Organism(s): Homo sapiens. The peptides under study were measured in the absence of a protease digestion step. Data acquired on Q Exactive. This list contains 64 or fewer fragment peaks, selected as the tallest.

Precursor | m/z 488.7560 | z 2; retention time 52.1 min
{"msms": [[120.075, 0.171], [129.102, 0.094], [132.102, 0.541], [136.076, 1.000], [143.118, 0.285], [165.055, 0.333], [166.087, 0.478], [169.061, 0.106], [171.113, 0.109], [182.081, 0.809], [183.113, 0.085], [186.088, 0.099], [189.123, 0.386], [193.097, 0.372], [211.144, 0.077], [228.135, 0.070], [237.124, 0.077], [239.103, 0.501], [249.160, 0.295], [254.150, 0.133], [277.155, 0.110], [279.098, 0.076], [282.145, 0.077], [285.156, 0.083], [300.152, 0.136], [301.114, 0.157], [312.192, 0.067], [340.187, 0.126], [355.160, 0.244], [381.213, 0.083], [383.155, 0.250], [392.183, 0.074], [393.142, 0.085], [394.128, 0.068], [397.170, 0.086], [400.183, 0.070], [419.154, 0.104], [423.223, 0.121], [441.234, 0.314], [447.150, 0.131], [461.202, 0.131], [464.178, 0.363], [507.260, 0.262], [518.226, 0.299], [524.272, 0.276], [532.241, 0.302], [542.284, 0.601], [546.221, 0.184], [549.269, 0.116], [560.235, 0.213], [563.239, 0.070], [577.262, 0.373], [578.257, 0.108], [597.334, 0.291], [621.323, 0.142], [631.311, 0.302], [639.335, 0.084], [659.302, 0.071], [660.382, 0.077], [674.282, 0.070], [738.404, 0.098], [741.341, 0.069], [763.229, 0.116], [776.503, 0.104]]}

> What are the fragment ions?
182.081 y1; 239.103 y2; 312.192 b3; 441.234 b4; 542.284 b5; 639.335 b6; 738.404 b7; 423.223 b4-H2O; 524.272 b5-H2O; 621.323 b6-H2O; 171.113 a2; 254.150 int(PVG); 340.187 int(PLE); 136.076 Y immonium

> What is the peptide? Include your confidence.
TPLETPVGY
Assignment confidence: 0.99

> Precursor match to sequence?
Calculation gives m/z 488.7529, hence an error of +6.3 ppm.

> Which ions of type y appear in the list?
y1 and y2.

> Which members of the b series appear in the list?
b3, b4, b5, b6 and b7.